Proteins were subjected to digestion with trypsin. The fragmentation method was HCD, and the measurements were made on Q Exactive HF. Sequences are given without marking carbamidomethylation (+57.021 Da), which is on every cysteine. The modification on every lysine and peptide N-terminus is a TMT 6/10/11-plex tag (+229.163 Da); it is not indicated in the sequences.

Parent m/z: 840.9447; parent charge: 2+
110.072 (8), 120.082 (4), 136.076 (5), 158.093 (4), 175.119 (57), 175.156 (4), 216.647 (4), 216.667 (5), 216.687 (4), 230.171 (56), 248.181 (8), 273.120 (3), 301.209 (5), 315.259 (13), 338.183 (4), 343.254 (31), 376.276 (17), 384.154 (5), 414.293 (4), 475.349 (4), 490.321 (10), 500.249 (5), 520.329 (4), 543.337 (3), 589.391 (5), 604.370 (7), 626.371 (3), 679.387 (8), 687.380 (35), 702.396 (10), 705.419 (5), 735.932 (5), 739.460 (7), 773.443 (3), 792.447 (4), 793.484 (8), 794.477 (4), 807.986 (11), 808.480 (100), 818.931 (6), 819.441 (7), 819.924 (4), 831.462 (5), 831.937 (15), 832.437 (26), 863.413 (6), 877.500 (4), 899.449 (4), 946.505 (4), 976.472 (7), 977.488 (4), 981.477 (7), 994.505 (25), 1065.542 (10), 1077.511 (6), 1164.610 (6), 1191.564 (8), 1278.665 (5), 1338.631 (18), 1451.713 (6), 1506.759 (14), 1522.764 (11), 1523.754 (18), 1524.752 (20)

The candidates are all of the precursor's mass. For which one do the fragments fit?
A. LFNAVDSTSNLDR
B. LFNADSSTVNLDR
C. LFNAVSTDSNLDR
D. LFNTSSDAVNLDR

Chosen: D (LFNTSSDAVNLDR).

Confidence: 0.99
Marked peaks: 120.082 imm F | 158.093 y1-17 | 175.119 y1 | 230.171 whole tag | 273.120 y2-17 | 315.259 a1 | 343.254 b1 | 490.321 b2 | 500.249 y4-17 | 604.370 b3 | 687.380 y6 | 705.419 b4 | 792.447 b5 | 831.937 precursor-18^2+ | 832.437 precursor-17^2+ | 976.472 y9 | 977.488 b7-17 | 994.505 b7 | 1065.542 b8 | 1077.511 y10 | 1164.610 b9 | 1191.564 y11 | 1278.665 b10 | 1338.631 y12 | 1506.759 b12